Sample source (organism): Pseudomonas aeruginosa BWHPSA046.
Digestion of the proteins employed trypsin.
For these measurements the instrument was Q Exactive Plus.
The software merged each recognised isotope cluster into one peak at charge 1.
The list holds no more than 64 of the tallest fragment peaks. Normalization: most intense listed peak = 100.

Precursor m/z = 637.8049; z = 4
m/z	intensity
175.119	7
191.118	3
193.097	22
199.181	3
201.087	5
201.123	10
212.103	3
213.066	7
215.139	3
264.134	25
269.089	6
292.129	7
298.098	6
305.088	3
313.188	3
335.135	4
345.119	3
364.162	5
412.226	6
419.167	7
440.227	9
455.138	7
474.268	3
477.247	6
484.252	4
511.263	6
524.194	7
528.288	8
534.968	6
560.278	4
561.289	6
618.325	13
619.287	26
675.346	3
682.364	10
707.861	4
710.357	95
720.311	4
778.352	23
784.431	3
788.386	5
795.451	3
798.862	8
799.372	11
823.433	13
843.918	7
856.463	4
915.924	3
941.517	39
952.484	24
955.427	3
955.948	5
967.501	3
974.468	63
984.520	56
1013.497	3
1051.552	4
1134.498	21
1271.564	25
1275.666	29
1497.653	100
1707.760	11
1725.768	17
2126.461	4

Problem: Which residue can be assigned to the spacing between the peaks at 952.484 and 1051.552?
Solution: Gap of 99.068 observed, consistent with residue mass 99.068 for valine (V).

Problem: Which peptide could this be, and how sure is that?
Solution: RPADAQAIEVPEHC(cam)PVC(cam)GSAVER
Assignment confidence: 0.99

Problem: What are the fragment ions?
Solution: 1497.653 y13, 710.357 b7, 974.468 y9, 1271.564 y11, 952.484 b9, 778.352 y7, 1134.498 y10, 1725.768 y15, 618.325 y6, 823.433 b8, 1707.760 y15-H2O, 682.364 a7, 440.227 b4, 798.862 y14++, 175.119 y1, 524.194 internal PEHC(cam), 412.226 b8++, 511.263 b5, 298.098 internal HC(cam), 364.162 internal PEH, 720.311 internal PEHC(cam)PV, 707.861 b13++, 1051.552 b10, 474.268 y4, 795.451 a8, 313.188 internal QAI, 212.103 b4-NH3++

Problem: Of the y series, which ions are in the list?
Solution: y1, y4, y6, y7, y9, y10, y11, y13, y14 and y15.

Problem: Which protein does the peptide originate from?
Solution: DNA ligase (ligA, Q9I3I4), residues 407 to 429.

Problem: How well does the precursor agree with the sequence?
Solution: The calculated value is m/z 637.8062, and the resulting error is -2.1 ppm.